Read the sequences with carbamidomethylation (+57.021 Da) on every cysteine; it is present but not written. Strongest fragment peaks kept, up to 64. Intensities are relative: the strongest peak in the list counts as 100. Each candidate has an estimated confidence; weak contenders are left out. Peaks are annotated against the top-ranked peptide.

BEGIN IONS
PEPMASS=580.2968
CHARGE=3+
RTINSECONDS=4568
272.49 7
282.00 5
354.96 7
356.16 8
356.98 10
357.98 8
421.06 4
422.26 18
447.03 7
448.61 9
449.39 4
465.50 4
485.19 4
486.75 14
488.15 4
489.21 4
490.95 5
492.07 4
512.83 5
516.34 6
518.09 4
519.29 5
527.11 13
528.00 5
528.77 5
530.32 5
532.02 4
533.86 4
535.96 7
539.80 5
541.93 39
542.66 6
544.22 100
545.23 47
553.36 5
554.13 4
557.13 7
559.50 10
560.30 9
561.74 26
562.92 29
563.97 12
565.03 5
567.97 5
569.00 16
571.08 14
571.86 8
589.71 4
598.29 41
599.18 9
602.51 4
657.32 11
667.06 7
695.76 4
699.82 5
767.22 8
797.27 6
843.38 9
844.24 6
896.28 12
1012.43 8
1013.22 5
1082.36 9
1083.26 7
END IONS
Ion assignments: y7++ (422.26), b7++ (448.61), y8++ (486.75), y5-NH3 or y9-H2O++ (527.11), b8++ (541.93), y5 (544.22), y5 M+1 (545.23), b9++ (598.29), y6 (657.32), b6 (767.22), y7 (843.38), y7 M+1 (844.24), b7 (896.28), b8 (1082.36), b8 M+1 (1083.26)
Likeliest peptide: NKDYFVEWIPSNVK
ID confidence: firm, 99%
Chemical formula: C82H119N19O23
Theoretical neutral mass: 1737.8726 Da
Intensity explained: 50%
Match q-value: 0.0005
Residues the ladder does not order: N1-V6, P10-K14

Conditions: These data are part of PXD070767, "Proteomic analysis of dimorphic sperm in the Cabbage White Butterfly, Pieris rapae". Organism of origin: Pieris rapae rapae. The study characterizes the sperm proteome of the Cabbage White butterfly, comparing fertilizing eupyrene sperm with anucleate apyrene sperm. Sperm morphs were separated by panning from wild-caught adult males, pooled three males per biological replicate (six per morph), and analyzed label-free with technical replicates. Sample conditions: health: wild-caught adult male. Proteolysis was carried out with trypsin. Acquisition: CID on Orbitrap Fusion Lumos. Low-resolution MS/MS; allow 0.5 m/z on fragment masses.